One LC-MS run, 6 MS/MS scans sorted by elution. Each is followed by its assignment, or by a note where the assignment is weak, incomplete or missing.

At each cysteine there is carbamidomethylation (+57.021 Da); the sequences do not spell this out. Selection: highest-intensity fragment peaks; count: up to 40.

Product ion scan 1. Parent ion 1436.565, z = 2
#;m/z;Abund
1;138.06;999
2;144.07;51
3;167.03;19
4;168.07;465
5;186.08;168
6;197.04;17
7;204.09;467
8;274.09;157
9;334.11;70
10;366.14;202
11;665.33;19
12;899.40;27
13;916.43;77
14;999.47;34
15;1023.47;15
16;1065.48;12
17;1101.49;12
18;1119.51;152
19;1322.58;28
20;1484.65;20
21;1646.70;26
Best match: no confident match
Neutral mass: 2871.115 Da

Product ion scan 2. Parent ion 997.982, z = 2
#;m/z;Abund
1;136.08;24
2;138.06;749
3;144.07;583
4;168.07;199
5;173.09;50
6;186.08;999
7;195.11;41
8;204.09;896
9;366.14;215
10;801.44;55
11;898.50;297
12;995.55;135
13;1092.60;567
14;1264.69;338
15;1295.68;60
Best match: no confident match
Neutral mass: 1993.949 Da

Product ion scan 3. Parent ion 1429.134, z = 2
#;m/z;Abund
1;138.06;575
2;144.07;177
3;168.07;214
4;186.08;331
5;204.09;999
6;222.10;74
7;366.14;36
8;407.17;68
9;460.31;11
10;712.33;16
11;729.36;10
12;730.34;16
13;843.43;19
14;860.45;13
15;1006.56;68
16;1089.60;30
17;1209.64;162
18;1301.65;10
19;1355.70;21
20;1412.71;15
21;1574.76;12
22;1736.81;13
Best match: MLN(+1850.69)TSSLLK [0.90]
Modifications: an N-glycan of composition HexNAc6Hex3Fuc1 on N3
Chemical formula: C115H197N17O63S
Explained intensity: 93%
Neutral mass: 2856.253 Da
Identified fragments: y4 (460.31), b8 (860.45), b7-H2O (729.36), b7-NH3 (730.34), b8-NH3 (843.43), HexNAc fragment oxonium (138.06), HexNAc fragment oxonium (144.07), HexNAc-2H2O oxonium (168.07), HexNAc-H2O oxonium (186.08), HexNAc oxonium (204.09), HexHexNAc oxonium (366.14), Y0 (1006.56), Y1 (1209.64), Y1+Fuc (1355.70), Y2 (1412.71), Y3 (1574.76), Y4 (1736.81)

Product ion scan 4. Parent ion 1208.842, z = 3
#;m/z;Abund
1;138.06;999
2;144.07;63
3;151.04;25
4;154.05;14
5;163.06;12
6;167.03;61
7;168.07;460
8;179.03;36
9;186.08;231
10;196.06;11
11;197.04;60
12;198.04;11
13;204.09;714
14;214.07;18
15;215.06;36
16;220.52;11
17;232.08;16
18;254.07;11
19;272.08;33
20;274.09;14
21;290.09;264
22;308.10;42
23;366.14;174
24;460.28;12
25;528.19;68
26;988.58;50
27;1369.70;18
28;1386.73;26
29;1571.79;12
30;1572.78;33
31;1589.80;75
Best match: no reliable match
Neutral mass: 3623.504 Da

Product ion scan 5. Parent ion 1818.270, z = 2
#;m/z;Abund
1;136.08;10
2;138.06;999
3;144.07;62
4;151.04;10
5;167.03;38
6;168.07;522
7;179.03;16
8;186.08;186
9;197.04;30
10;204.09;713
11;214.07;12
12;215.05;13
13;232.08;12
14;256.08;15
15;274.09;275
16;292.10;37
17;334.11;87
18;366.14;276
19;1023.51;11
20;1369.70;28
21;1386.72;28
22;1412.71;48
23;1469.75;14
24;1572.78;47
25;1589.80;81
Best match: unknown
Neutral mass: 3634.525 Da

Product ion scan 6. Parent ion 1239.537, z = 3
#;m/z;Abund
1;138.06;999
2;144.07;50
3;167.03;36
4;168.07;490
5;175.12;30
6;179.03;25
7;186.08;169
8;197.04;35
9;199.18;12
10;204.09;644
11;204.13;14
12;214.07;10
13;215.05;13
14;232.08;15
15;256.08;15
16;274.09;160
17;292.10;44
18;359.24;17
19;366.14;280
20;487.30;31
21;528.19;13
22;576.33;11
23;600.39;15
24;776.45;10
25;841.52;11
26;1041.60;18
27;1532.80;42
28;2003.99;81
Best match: no reliable match
Neutral mass: 3715.589 Da

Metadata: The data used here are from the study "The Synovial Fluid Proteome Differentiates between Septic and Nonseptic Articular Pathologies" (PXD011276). The sample was prepared from Equus caballus. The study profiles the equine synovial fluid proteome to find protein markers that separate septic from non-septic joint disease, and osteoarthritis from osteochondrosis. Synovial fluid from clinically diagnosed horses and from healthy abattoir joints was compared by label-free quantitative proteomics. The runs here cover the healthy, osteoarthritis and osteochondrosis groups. Proteolysis: trypsin. The instrument used was Q Exactive.